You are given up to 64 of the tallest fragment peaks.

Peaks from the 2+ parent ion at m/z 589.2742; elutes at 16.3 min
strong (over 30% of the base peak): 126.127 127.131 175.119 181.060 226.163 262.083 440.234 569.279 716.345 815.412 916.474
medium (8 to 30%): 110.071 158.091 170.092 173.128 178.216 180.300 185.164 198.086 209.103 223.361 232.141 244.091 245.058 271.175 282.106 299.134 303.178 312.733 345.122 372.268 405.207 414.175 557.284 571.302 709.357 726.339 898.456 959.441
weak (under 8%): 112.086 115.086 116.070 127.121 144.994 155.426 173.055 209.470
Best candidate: NM(+15.99)TVFEHAGR
How sure: 99%
Competing matches: n/a
Mods: oxidation on M2
Chemical formula: C49H76N16O16S
Precursor mass error: -0.6 ppm
Intensity explained: 53%
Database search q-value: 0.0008
Protein match: Ribonuclease J (rnj, A0AA45R7L0)
Taxon: Actinosynnema pretiosum
Assignments: 110.071 [immonium H], 112.086 [immonium R-NH3], 158.091 [y1-NH3], 175.119 [y1], 198.086 [b2-CH4SO], 209.103 [internal HA], 232.141 [y2], 245.058 [b2-NH3], 262.083 [b2], 299.134 [b3-CH4SO], 303.178 [y3], 345.122 [b3-H2O], 414.175 [internal FEH], 440.234 [y4], 569.279 [y5], 716.345 [y6], 815.412 [y7], 898.456 [y8-H2O], 916.474 [y8]

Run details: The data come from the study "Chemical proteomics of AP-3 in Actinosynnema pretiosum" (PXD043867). Sample origin: Actinosynnema pretiosum. The sample: strain: ATCC 31280; material: mycelium cell lysate; genotype: wild type; extract: photoaffinity probe pull-down, streptavidin enrichment; tmt mix: dead-YNE control probe (126) and QG-YNE AP-3 probe (127). The protease here was trypsin. The instrument was Orbitrap Fusion Lumos, and the fragmentation method was HCD.